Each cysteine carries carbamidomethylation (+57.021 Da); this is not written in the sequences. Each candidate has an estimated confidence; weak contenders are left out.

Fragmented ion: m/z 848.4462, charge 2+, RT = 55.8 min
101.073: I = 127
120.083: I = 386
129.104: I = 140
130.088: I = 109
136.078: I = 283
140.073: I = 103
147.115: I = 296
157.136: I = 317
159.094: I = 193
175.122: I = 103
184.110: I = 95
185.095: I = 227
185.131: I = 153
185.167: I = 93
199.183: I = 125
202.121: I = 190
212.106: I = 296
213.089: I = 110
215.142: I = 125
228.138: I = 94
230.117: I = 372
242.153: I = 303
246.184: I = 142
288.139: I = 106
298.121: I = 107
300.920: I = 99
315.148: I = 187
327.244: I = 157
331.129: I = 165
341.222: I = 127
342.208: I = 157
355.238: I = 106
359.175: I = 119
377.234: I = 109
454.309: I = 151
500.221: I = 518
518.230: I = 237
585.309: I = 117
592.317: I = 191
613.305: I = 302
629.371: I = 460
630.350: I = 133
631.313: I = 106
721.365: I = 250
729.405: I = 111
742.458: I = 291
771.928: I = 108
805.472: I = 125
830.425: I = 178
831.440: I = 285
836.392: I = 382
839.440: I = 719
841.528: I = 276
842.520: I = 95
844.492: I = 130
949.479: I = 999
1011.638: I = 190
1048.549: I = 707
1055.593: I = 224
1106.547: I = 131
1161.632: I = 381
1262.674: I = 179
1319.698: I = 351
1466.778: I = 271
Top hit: QTFGTLVLDESQMVK
P(correct): 99%
Other contenders: nothing close
Modified residues: none
Elemental formula: C74H122N18O25S
Explained intensity: 51%
Bond coverage: 11 of 14
Explained peaks:
  147.115 y1 +K
  246.184 y2 +V
  592.317 y5 +SQM
  721.365 y6 +E
  836.392 y7 +D
  949.479 y8 +L
  1048.549 y9 +V
  1161.632 y10 +L
  1262.674 y11 +T
  1319.698 y12 +G
  1466.778 y13 +F
  230.117 b2 +QT
  129.104 y1-H2O
  130.088 y1-NH3
  212.106 b2-H2O
  213.089 b2-NH3
  359.175 b3-H2O
  518.230 b5-NH3
  631.313 b6-NH3
  729.405 b7-H2O
  101.073 a1
  202.121 a2
  839.440 precursor-H2O²⁺
  215.142 internal TL
  120.083 imm(F)

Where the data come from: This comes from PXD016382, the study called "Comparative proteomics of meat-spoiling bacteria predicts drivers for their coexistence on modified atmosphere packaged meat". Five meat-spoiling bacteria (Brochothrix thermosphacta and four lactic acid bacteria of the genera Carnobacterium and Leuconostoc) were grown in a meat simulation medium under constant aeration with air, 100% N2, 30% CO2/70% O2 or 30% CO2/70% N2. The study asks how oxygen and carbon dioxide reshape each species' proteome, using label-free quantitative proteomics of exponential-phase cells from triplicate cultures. Recorded for this sample: material: bacterial cells; medium: meat simulation medium; time: exponential growth phase. The digesting enzyme was trypsin. Instrument: Q Exactive HF-X (fragmentation by HCD).